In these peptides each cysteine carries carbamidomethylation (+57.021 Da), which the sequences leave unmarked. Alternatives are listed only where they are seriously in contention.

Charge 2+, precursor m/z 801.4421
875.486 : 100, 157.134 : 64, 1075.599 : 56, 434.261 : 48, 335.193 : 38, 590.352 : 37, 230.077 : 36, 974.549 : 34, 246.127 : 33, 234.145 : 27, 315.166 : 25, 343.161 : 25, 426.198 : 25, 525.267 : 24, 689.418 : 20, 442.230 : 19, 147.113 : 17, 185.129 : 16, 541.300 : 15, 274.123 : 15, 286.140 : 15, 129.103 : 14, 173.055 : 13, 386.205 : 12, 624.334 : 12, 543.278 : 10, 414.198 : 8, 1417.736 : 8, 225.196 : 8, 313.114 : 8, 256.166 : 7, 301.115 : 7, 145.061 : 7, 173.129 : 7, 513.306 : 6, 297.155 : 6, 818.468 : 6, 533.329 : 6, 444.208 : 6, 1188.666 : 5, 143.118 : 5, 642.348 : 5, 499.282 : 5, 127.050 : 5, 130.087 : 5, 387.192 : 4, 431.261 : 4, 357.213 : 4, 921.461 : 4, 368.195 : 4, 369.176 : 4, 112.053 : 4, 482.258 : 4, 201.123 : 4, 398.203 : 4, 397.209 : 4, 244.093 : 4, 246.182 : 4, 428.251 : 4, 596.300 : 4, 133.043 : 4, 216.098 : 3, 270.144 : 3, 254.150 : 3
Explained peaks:
147.113  y1 +K
234.145  y2 +S
335.193  y3 +T
434.261  y4 +V
533.329  y5 +V
590.352  y6 +G
689.418  y7 +V
818.468  y8 +E
875.486  y9 +G
974.549  y10 +V
1075.599  y11 +T
1417.736  y15
185.129  b2 +AL
414.198  b5 +N(+0.98)GG
129.103  y1-H2O
130.087  y1-NH3
157.134  a2
386.205  a5
145.061  internal-N(+0.98)G-CO
173.055  internal-N(+0.98)G
173.129  internal-TV-CO
201.123  internal-TV
230.077  internal-N(+0.98)GG
256.166  internal-VGV
286.140  internal-LN(+0.98)G
343.161  internal-LN(+0.98)GG
357.213  internal-GVVT
Match: ALN(+0.98)GGLTVGEVGVVTSK
Confidence: secure, 98%
Elemental formula: C69H120N18O25; Matched intensity: 67%; Backbone bonds with an ion: 13 of 16; Protein match: KaiC-like domain-containing protein (TPE_1537, S5ZN64); Position in protein: 18-34; Stretches of unproven order: A1-L2, N3-G5

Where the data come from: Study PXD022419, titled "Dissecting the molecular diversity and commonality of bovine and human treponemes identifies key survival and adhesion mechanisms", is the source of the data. Conditions of this sample: organism: Treponema pedis; material: cell pellet. Proteins were digested with trypsin. Measured on Q Exactive.